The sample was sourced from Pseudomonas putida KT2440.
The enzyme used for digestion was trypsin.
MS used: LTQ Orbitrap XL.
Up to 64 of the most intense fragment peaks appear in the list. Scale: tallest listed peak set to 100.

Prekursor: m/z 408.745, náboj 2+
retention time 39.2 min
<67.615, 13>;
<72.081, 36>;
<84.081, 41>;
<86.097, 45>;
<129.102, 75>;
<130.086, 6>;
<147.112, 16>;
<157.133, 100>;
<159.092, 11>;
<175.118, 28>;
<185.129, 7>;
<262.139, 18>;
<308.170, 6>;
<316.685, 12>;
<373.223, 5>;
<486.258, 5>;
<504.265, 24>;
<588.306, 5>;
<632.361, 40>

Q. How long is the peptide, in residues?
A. Residue count: 7.

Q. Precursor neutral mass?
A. The calculation (m/z − 1.00728) × 2 returns 815.475 Da.

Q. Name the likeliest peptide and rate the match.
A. AIKLEDK
Probability: 0.99
Not ruled out: none

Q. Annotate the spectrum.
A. imm. K-NH3 (84.081), imm. L/I (86.097), y1-H2O (129.102), y1-NH3 (130.086), y1 (147.112), a2 (157.133), b2 (185.129), y2 (262.139), y5-NH3^2 (308.170), y5^2 (316.685), y6^2 (373.223), y4-H2O (486.258), y4 (504.265), y5 (632.361)

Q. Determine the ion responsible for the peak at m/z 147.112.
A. m/z 147.112 is identified as y1, representing the last residue (K), charge 1+.

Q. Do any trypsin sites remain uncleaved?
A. The missed-cleavage count is 1, with no cut after K3.

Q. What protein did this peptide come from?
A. Large ribosomal subunit protein uL10 (rplJ, Q88QP3), residues 2 to 8.